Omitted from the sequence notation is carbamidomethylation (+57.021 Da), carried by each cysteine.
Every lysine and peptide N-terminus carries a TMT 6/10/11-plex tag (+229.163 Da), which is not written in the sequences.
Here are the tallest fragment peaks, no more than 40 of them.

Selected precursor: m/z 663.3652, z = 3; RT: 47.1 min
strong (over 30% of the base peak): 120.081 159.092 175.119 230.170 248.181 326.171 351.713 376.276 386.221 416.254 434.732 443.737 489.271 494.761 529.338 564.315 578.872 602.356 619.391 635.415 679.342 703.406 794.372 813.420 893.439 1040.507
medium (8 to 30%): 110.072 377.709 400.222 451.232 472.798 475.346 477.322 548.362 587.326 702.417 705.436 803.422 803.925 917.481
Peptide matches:
1. N(deam)LEPEWAAAATEVK - 70%
Precursor neutral mass: 1987.074 Da
Peak assignments: Imm-W 159.09, cleaved tag 230.17, y1 376.28, y2 475.35, b3 587.33, y4 705.44, b5 813.42

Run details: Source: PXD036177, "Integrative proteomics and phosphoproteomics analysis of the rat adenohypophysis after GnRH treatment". In terms of species, the sample is from Rattus norvegicus. Experimental condition: material: adenohypophysis; multiplexed conditions: negative control and GnRH (gonadorelin) treated. Enzyme used for proteolysis: trypsin. Note that the data were acquired on Q Exactive HF with HCD fragmentation.